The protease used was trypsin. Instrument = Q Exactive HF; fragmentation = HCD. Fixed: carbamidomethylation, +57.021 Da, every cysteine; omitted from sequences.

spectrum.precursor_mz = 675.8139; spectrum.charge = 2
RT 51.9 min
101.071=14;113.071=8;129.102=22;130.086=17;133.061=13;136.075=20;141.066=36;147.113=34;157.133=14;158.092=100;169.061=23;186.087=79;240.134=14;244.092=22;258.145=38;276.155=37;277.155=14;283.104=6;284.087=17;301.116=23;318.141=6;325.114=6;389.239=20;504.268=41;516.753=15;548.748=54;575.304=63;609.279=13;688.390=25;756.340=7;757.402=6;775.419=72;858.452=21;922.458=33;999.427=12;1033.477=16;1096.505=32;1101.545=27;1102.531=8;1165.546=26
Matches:
1. NADQM(ox)SLADIEK	0.99
Modified residues: oxidation on M5 | Chemical formula: C54H91N15O23S | Mass error: -0.0 ppm | Residues whose order the peaks leave open: N1-A2
Peak labels:
* 101.071 = Imm-Q
* 129.102 = y1-H2O
* 130.086 = y1-NH3
* 147.113 = y1
* 158.092 = a2
* 169.061 = b2-NH3
* 186.087 = b2
* 244.092 = int(DQ)
* 258.145 = y2-H2O
* 276.155 = y2
* 283.104 = b3-H2O
* 284.087 = b3-NH3
* 301.116 = b3
* 389.239 = y3
* 504.268 = y4
* 516.753 = y9-H2O^2
* 575.304 = y5
* 688.390 = y6
* 757.402 = y7-H2O
* 775.419 = y7
* 858.452 = y8-CH4SO
* 922.458 = y8
* 1033.477 = y9-NH3
* 1101.545 = y10-CH4SO
* 1165.546 = y10